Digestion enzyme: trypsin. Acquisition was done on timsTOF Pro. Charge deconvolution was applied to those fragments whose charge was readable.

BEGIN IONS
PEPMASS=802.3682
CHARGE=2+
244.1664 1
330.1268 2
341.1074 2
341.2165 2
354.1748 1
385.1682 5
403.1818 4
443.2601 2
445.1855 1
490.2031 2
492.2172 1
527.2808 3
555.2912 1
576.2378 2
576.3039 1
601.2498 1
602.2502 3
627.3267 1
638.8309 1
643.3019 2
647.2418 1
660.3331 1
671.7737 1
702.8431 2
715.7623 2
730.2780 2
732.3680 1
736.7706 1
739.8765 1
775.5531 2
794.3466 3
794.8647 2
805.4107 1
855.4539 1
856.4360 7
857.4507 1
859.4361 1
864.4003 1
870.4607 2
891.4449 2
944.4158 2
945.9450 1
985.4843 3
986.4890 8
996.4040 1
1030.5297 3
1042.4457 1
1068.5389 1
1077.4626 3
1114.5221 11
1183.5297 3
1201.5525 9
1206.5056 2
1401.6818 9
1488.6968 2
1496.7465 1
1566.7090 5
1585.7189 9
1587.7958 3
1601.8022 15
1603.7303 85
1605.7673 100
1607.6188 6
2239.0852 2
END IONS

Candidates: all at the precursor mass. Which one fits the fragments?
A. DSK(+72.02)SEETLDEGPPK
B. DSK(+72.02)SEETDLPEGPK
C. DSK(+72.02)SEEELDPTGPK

Choice A (DSK(+72.02)SEETLDEGPPK).

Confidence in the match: very likely
Ion assignments: y2 244.1664, y3 341.2165, b3-H2O 385.1682, b3 403.1818, y5 527.2808, b5-H2O 601.2498, b12-H2O++ 671.7737, b6-H2O 730.2780, y8 856.4360, b8-H2O 944.4158, y9 985.4843, b9 1077.4626, y10 1114.5221, y11-H2O 1183.5297, y11 1201.5525, b10 1206.5056, y12 1401.6818, y13 1488.6968, precursor 1603.7303